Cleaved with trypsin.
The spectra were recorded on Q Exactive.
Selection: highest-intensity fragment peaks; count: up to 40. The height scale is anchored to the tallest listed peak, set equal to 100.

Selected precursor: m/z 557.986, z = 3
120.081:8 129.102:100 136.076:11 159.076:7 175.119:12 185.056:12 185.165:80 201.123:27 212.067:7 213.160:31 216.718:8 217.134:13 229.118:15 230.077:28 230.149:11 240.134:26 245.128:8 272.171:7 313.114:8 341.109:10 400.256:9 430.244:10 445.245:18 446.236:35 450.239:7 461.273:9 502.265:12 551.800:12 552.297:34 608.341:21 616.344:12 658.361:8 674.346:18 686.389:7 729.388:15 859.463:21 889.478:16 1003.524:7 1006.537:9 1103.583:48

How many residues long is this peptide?
A total of 15 residues.

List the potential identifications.
VIVEKPFGKDLPSSR 0.99

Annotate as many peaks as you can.
175.119 is y1 | 446.236 is y4 | 674.346 is y6 | 859.463 is y8 | 1006.537 is y9 | 1103.583 is y10 | 552.297 is y10(2+) | 616.344 is y11(2+) | 213.160 is b2 | 185.165 is a2 | 201.123 is internal VE-CO | 217.134 is internal PF-CO | 229.118 is internal VE | 245.128 is internal PF | 430.244 is internal KPFG | 502.265 is internal EKPF | 120.081 is F immonium

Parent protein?
Glucose-6-phosphate 1-dehydrogenase (AA0117_g3988, A0A4Q4NLE2, Alternaria alternata), residues 161 to 175; it is shared, with other genes numbering 1.

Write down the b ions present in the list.
b2.

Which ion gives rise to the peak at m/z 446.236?
Assignment for m/z 446.236: y4, i.e. the last 4 residues (PSSR), charge 1+.